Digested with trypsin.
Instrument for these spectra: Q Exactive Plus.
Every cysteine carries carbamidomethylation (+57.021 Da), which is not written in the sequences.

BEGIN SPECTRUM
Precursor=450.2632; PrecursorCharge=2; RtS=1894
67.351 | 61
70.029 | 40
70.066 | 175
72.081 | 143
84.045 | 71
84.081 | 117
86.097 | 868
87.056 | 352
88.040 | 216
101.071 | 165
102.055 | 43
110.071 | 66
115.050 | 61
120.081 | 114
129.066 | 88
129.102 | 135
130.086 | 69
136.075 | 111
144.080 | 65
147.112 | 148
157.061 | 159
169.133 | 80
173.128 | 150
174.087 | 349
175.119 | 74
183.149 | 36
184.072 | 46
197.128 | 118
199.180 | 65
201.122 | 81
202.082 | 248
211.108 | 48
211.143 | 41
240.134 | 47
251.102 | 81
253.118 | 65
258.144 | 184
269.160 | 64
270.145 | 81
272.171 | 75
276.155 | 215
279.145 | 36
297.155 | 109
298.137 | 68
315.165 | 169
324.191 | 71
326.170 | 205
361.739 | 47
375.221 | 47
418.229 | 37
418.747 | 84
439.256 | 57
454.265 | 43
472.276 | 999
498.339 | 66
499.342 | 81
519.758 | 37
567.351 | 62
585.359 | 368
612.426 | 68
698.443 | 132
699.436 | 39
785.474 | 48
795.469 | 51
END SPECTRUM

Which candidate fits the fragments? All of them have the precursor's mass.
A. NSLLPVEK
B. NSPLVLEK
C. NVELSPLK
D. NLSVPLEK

NSLLPVEK, listed as A. The number of matched b and y ions is 9 for A, 5 for B, 2 for C and 5 for D.

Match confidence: high
Labelled peaks: {"472.28": "y4", "86.10": "immonium L/I", "585.36": "y5", "87.06": "a1", "174.09": "a2", "202.08": "b2", "276.16": "y2", "326.17": "int. PVE", "258.14": "y2-H2O", "70.07": "immonium P", "315.17": "b3", "173.13": "int. SL-CO", "147.11": "y1", "72.08": "immonium V", "129.10": "y1-H2O", "698.44": "y6", "197.13": "int. PV", "84.08": "immonium K-NH3", "297.16": "b3-H2O", "201.12": "int. SL", "169.13": "int. PV-CO", "84.05": "immonium E-H2O", "130.09": "y1-NH3", "298.14": "b3-NH3", "567.35": "y5-H2O", "439.26": "int. LPVE", "785.47": "y7", "375.22": "y3", "184.07": "b2-H2O", "454.27": "y4-H2O", "102.06": "immonium E", "211.14": "int. LP", "183.15": "int. LP-CO"}